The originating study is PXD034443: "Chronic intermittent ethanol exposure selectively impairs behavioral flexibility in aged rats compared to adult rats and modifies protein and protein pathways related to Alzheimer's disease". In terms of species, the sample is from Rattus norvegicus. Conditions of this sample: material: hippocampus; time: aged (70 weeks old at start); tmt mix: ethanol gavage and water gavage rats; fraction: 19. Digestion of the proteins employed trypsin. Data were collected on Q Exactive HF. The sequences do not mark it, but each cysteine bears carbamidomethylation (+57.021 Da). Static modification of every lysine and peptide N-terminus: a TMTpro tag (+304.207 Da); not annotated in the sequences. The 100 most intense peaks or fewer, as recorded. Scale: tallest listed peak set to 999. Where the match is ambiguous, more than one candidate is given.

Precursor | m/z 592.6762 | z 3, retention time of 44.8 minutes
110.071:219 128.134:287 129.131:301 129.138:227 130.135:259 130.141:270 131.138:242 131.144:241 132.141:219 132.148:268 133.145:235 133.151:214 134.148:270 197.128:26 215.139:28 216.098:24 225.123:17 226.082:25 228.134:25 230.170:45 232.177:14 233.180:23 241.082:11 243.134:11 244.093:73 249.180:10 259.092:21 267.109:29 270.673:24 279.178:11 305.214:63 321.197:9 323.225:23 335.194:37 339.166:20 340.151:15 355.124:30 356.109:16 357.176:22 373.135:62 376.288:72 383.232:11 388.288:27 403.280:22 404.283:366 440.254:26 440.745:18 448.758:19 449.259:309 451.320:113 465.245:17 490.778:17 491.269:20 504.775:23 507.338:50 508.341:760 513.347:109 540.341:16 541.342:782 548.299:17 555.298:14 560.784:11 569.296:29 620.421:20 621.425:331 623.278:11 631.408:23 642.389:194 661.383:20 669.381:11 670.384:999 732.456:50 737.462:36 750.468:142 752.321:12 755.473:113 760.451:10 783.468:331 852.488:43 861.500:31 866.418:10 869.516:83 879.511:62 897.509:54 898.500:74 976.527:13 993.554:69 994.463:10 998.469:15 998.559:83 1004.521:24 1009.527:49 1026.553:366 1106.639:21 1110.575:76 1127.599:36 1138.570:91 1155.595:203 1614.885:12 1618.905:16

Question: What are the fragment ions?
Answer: 451.320 is y1 | 508.341 is y2 | 621.425 is y3 | 750.468 is y4 | 879.511 is y5 | 440.254 is y5^2+ | 993.554 is y6 | 1106.639 is y7 | 404.283 is b1 | 541.342 is b2 | 670.384 is b3 | 783.468 is b4 | 897.509 is b5 | 449.259 is b5^2+ | 1026.553 is b6 | 1155.595 is b7 | 732.456 is y4-H2O | 861.500 is y5-H2O | 976.527 is y6-NH3 | 383.232 is b4-H2O^2+ | 440.745 is b5-NH3^2+ | 1009.527 is b6-NH3 | 504.775 is b6-H2O^2+ | 1138.570 is b7-NH3 | 569.296 is b7-H2O^2+ | 376.288 is a1 | 513.347 is a2 | 642.389 is a3 | 755.473 is a4 | 869.516 is a5 | 998.559 is a6 | 1127.599 is a7 | 215.139 is internal EL-CO | 216.098 is internal NE-CO | 225.123 is internal EL-H2O | 226.082 is internal NE-H2O | 228.134 is internal LN | 241.082 is internal EE-H2O | 243.134 is internal EL | 244.093 is internal NE | 259.092 is internal EE | 267.109 is internal HE | 339.166 is internal ELN-H2O | 355.124 is internal NEE-H2O | 357.176 is internal ELN | 373.135 is internal NEE | 110.071 is Imm-H | 305.214 is cleaved tag | 128.134 is reporter ion | 129.131 is reporter ion | 129.138 is reporter ion | 130.135 is reporter ion | 130.141 is reporter ion | 131.138 is reporter ion | 131.144 is reporter ion | 132.141 is reporter ion | 132.148 is reporter ion | 133.145 is reporter ion | 133.151 is reporter ion | 134.148 is reporter ion

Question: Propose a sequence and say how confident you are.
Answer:
- VHELNEEIGK [0.99]

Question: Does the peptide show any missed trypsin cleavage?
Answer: The peptide contains none.

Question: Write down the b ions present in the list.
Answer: b1, b2, b3, b4, b5, b6 and b7.

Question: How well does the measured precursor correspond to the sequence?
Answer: Calc. m/z 592.6764, error -0.4 ppm.